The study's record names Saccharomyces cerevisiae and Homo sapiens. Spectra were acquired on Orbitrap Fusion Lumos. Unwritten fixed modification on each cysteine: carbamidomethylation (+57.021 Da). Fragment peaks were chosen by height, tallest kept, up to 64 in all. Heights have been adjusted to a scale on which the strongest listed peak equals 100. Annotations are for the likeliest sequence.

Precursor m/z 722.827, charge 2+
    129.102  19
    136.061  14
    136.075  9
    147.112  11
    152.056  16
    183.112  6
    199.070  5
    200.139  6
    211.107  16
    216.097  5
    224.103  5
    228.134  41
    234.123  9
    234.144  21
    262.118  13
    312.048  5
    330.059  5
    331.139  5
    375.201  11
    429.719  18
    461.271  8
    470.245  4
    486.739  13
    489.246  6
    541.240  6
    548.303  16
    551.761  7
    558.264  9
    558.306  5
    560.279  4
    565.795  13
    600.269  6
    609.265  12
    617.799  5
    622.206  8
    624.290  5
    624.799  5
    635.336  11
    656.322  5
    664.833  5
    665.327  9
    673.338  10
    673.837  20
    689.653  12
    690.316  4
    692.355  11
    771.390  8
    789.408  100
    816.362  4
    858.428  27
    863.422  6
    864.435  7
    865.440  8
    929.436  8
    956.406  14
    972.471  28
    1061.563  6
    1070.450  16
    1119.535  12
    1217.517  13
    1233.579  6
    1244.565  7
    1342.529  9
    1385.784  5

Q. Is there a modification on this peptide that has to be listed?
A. Yes, namely phosphorylation on S5.

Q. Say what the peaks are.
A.
y1-H2O: 129.102
y1: 147.112
a2: 200.139
b2-NH3: 211.107
b2: 228.134
internal-NF-CO: 234.123
y2: 234.144
internal-NF: 262.118
b3: 375.201
y10-H3PO4²⁺: 429.719
y5: 461.271
y11-H3PO4²⁺: 486.739
b4: 489.246
y6: 548.303
b5-H3PO4: 558.264
y12-H3PO4²⁺: 560.279
y12²⁺: 609.265
y7: 635.336
precursor-H3PO4²⁺: 673.837
y8: 692.355
y9: 789.408
y10-H3PO4: 858.428
y10: 956.406
y11-H3PO4: 972.471
y11: 1070.450
y12-H3PO4: 1119.535
y12: 1217.517
y13-H3PO4: 1233.579

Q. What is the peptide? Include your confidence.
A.
  LNFNS(ph)PGSSGGISK, 0.99

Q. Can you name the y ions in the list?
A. y1, y2, y5, y6, y7, y8, y9, y10, y11 and y12.

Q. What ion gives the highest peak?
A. The peak at m/z 789.408 is assigned to y9, which represents the last 9 residues (PGSSGGISK), charge 1+.

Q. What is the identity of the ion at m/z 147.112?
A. m/z 147.112 is due to y1, that is, the last residue (K), charge 1+.

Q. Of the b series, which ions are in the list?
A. b2, b3 and b4.